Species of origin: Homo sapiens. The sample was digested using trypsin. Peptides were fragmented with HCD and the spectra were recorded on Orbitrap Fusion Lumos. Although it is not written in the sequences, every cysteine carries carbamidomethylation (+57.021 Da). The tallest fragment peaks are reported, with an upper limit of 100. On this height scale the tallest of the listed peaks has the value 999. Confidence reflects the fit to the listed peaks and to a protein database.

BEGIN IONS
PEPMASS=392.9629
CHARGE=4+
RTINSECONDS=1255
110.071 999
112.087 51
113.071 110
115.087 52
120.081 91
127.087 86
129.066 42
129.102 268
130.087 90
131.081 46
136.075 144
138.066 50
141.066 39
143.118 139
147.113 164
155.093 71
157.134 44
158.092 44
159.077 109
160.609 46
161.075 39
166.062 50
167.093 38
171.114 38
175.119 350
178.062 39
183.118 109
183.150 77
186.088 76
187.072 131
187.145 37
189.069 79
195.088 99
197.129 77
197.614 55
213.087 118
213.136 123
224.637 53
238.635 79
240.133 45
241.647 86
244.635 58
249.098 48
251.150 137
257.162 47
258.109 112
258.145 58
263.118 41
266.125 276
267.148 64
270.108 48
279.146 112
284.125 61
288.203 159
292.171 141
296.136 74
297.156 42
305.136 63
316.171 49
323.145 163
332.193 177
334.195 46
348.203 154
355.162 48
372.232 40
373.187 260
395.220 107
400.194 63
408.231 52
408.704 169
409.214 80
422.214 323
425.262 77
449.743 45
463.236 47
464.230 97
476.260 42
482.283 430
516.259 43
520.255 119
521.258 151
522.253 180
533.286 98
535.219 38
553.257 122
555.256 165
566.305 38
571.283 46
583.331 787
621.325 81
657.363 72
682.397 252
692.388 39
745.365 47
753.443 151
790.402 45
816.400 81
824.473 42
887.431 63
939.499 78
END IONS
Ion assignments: 175.12 y1; 288.20 y2; 425.26 y3; 213.14 y3(2+); 482.28 y4; 241.65 y4(2+); 583.33 y5; 292.17 y5(2+); 682.40 y6; 753.44 y7; 824.47 y8; 939.50 y9; 348.20 b3; 476.26 b4; 238.64 b4(2+); 533.29 b5; 267.15 b5(2+); 745.37 b7; 373.19 b7(2+); 816.40 b8; 408.70 b8(2+); 887.43 b9; 158.09 y1-17; 408.23 y3-17; 566.31 y5-17; 516.26 b5-17; 258.15 b5-18(2+); 400.19 b8-17(2+); 183.15 a2; 131.08 TG-28 internal; 141.07 TG-18 internal; 143.12 AV-28 internal; 159.08 TG internal; 167.09 GH-28 internal; 171.11 AV internal; 186.09 QG internal; 187.07 DA internal; 195.09 GH internal; 213.09 PD internal; 251.15 IH internal; 258.11 DAA internal; 266.13 HQ internal; 270.11 GPD internal; 284.13 PDA internal; 296.14 TGH internal; 323.15 HQG internal; 355.16 PDAA internal; 110.07 immonium H; 112.09 immonium R-17
Best match: PIHQGPDAAVTGHIR
P(correct): 90%
Precursor error: +0.4 ppm; Measured neutral mass: 1567.822 Da; Order taken from the database: P1-H3